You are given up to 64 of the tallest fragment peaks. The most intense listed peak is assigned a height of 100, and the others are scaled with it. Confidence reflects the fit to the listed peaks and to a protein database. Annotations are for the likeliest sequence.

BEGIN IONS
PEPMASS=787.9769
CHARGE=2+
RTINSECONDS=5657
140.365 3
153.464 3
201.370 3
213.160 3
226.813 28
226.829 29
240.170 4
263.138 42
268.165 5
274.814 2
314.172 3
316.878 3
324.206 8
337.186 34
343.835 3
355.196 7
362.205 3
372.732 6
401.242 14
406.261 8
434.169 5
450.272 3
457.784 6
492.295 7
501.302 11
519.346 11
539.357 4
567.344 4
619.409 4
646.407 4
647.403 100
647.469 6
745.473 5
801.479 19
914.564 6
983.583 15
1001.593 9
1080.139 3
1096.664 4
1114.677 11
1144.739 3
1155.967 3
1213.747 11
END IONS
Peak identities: 263.14 [y2] | 362.21 [y3] | 406.26 [b1] | 519.35 [b2] | 647.40 [b3] | 801.48 [b5] | 914.56 [b6] | 1001.59 [b7] | 1114.68 [b8] | 1213.75 [b9] | 983.58 [b7-H2O] | 1096.66 [b8-H2O] | 619.41 [a3] | 213.16 [internal LV] | 268.17 [internal PGL] | 355.20 [internal PGLS]
First choice: (+304.21)-TLQPGLSLVVPF
Certainty: confident
Mods: a TMTpro tag on the N-terminus; Formula: C69[13C]7H124N14[15N]2O19; Monoisotopic mass: 1573.9404 Da; Error: -0.7 ppm; Matched intensity: 55%; Observed mass: 1573.939 Da; Residues the ladder does not order: P4-G5, P11-F12

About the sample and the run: Protease for the digest: trypsin. The spectra were recorded on Orbitrap Fusion Lumos.